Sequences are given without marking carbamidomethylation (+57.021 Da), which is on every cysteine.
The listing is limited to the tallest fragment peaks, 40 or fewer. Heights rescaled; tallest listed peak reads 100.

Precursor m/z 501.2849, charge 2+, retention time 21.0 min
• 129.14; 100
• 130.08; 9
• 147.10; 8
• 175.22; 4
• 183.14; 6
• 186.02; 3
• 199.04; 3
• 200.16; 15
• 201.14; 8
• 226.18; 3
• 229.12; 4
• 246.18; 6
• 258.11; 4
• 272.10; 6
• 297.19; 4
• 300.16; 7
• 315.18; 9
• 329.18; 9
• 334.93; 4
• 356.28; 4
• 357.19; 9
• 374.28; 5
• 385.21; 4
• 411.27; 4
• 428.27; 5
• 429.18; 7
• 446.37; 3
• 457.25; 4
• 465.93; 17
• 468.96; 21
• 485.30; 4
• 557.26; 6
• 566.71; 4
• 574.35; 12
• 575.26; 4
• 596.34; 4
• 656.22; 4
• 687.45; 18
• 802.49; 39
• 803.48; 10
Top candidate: AKDLAEQVK (very high)
Chemical formula: C43H76N12O15 | Mass error: -0.1 ppm | Share of listed intensity explained: 72% | Bonds covered: 7 of 8 | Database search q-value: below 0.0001 | Species: Mycolicibacterium smegmatis | Neutral mass: 1000.555 Da | Order taken from the database: A5-E6
What each peak is: y1-H2O (129.14); y1 (147.10); b2-NH3 (183.14); b2 (200.16); y2-NH3 (229.12); y2 (246.18); b3-H2O (297.19); b3 (315.18); y3-H2O (356.28); y3-NH3 (357.19); y3 (374.28); b4-NH3 (411.27); b4 (428.27); y8²⁺ (465.93); y4-H2O (485.30); y5-NH3 (557.26); y5 (574.35); y5 iso1 (575.26); y6 (687.45); y7 (802.49); y7 iso1 (803.48)

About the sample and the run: The sample is from Mycolicibacterium smegmatis. Experimental condition: material: whole cells; medium: Middlebrook 7H9; time: mid-exponential phase (OD600 0.8); genotype: nagA deletion mutant. Protease: trypsin. Instrument | Orbitrap Fusion. The fragment scans are low resolution (about ±0.5 m/z).